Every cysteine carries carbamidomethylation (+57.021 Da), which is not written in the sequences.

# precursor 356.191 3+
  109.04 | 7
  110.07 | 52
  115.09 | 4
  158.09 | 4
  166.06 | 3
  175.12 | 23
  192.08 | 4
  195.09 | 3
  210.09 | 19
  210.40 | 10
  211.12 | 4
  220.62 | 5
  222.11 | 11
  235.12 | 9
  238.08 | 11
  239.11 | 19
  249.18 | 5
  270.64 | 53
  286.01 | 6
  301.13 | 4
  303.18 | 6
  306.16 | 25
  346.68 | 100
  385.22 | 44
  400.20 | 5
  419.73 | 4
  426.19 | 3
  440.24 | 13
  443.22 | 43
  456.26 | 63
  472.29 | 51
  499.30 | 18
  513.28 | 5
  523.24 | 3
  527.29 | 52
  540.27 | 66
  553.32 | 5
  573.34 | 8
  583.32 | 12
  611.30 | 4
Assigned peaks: 175.12 = y1 +R, 306.16 = y2 +M, 443.22 = y3 +H, 222.11 = y3++, 540.27 = y4 +P, 270.64 = y4++, 385.22 = b3 +RLD, 456.26 = b4 +A, 527.29 = b5 +A, 158.09 = y1-NH3, 426.19 = y3-NH3, 523.24 = y4-NH3, 499.30 = a5, 235.12 = int. PH, 110.07 = immonium H
Peptide matches:
1. RLDAAPHMR - 99%
Modified residues: none | Formula: C44H75N17O12S | Theoretical neutral mass: 1065.5502 Da | Intensity explained: 60% | Backbone bonds with an ion: 6 of 8 | From protein: Zinc finger BED domain-containing protein 5 (ZBED5, Q49AG3) | Protein positions: 661-669 | Species: Homo sapiens | Order not fixed by the main ion series: R1-D3

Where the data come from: Sample origin: Homo sapiens. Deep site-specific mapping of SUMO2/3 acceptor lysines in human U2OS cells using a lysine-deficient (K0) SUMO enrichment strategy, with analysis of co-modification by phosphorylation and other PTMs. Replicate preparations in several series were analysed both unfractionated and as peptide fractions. Recorded for this sample: strain: U2OS; material: cells; method: Q Exactive HF; fraction: F4. Proteolysis: trypsin. The fragments were produced by HCD.